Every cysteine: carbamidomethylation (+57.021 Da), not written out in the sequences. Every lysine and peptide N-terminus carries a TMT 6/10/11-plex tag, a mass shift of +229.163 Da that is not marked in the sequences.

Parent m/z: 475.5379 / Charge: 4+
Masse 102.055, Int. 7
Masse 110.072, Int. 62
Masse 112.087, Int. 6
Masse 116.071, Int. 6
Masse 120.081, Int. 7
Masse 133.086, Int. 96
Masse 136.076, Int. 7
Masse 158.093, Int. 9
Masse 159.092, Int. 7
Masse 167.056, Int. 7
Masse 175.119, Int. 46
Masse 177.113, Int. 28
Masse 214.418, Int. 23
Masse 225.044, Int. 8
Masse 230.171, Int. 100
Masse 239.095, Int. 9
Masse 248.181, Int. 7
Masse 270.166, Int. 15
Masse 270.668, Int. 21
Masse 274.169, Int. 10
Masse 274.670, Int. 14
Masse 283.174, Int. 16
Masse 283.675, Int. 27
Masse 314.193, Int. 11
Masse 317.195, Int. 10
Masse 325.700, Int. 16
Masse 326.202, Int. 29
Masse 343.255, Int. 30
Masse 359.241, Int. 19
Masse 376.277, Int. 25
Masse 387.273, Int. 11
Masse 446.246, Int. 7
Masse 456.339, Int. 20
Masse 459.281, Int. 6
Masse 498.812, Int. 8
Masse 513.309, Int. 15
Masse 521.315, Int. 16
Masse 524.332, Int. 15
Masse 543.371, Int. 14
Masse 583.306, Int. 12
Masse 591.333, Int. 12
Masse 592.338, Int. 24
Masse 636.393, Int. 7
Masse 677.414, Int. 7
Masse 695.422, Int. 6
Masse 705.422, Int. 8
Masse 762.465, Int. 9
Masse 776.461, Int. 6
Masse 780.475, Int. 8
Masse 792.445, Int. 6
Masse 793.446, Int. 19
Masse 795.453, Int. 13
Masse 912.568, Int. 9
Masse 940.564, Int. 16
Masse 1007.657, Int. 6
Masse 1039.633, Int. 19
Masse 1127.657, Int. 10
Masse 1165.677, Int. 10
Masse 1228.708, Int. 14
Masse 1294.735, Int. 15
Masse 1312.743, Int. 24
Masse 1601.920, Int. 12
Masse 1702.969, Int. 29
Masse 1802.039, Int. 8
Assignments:
y1 +R 175.119
y3 +LV 387.273
y4 +H 524.332
y6^2 +KD 498.812
y7 +M 1127.657
y8 +T 1228.708
b1 +L 343.255
b2 +L 456.339
b3 +S 543.371
y1-NH3 158.093
immonium H 110.072
immonium R-NH3 112.087
whole tag 230.171
Likeliest peptide: LLSQTMKDHLVR
ID confidence: firm, 99%
Modified residues: only the fixed ones
Molecular formula: C78[13C]8H149N21[15N]2O22S
Monoisotopic mass: 1898.1177 Da
Matched intensity: 31%
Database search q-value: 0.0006
Order taken from the database: K7-D8, L10-V11

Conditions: Species of origin: Homo sapiens. Sample conditions: strain: iPSC line with NKX2-1 GFP and SFTPC tdTomato reporters; material: iPSC-derived alveolar epithelial type 2 cells; genotype: doxycycline-inducible KRAS G12D in AAVS1; extract: whole proteome; tmt mix: doxycycline vs vehicle. Digest: trypsin. What were the spectra measured on? Q Exactive HF-X. Note that fragments of known charge are reported as if singly charged.